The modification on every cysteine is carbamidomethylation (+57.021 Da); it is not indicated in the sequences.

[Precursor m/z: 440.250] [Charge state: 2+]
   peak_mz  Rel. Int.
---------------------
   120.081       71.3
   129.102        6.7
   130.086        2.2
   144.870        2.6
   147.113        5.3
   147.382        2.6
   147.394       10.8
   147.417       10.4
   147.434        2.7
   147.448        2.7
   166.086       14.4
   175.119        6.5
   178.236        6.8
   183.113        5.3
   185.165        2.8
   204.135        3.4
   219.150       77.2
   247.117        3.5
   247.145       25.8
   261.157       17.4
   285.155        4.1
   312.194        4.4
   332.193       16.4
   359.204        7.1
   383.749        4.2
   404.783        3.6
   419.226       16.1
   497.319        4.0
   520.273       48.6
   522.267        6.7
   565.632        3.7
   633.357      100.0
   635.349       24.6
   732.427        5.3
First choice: FVITSAGGK
Probability: 99%
Modifications: none
Calculated mass: 878.4862 Da
Explained intensity: 75%
Source protein: WD repeat-containing protein 7 isoform X1 (LOC113504196, A0A7E5WN36)
Protein's organism: Trichoplusia ni
Stretches of unproven order: none
Labelled peaks:
ion	m/z
y1	147.113
y2	204.135
y3	261.157
y4	332.193
y5	419.226
y6	520.273
y7	633.357
y8	732.427
b2	247.145
y1-18	129.102
y1-17	130.086
a2	219.150
Imm-F	120.081

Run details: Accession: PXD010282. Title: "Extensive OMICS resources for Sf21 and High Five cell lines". The study's record names Spodoptera frugiperda and Trichoplusia ni. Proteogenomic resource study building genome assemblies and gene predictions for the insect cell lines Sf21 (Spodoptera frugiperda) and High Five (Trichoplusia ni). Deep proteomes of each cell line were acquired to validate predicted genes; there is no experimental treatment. enzyme=trypsin. Peaks come from MaxQuant's processed lists, in which most multiply charged fragments are given as 1+.